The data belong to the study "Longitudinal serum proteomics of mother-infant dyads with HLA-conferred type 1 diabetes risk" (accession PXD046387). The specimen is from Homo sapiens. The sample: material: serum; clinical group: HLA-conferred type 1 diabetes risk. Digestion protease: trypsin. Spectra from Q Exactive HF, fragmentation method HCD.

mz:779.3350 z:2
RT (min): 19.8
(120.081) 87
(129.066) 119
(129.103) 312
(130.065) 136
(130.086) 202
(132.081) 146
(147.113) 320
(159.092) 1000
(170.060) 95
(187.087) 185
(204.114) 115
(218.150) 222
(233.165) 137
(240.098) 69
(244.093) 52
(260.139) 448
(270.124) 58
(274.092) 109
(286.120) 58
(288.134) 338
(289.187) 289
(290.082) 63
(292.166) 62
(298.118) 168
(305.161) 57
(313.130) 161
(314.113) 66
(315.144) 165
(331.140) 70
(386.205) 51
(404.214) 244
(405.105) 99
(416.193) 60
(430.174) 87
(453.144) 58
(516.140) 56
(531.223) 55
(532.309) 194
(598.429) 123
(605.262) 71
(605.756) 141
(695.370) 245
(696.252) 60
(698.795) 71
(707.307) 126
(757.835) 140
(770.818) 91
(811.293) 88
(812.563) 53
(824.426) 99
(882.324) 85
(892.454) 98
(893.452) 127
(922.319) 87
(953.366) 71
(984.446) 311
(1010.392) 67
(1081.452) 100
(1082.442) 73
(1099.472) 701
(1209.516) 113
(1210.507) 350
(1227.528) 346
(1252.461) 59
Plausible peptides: {"[Carbamyl]-TWQDC[Carbamidomethyl]EYKDAAK": "good"}
Mods: carbamylation on the N-terminus and carbamidomethylation on C5 | Formula: C66H96N18O24S | Calculated mass: 1556.6566 Da | Precursor mass error: -0.7 ppm | Cleavages seen: 10 of 11 | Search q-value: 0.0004 | Protein match: Kininogen-1 (KNG1, P01042) | Species: Homo sapiens
Matched peaks: 147.113 y1, 218.150 y2, 289.187 y3, 404.214 y4, 532.309 y5, 695.370 y6, 984.446 y8, 1099.472 y9, 1227.528 y10, 707.307 y11²⁺, 331.140 b2, 129.103 y1-H2O, 130.086 y1-NH3, 386.205 y4-H2O, 1081.452 y9-H2O, 1082.442 y9-NH3, 1209.516 y10-H2O, 1210.507 y10-NH3, 605.262 y10-H2O²⁺, 605.756 y10-NH3²⁺, 698.795 y11-NH3²⁺, 313.130 b2-H2O, 1252.461 b9-NH3, 770.818 p-NH3²⁺, 244.093 int QD, 290.082 int C[Carbamidomethyl]E, 292.166 int YK, 315.144 int WQ, 405.105 int DC[Carbamidomethyl]E, 430.174 int WQD, 453.144 int C[Carbamidomethyl]EY, 159.092 W immonium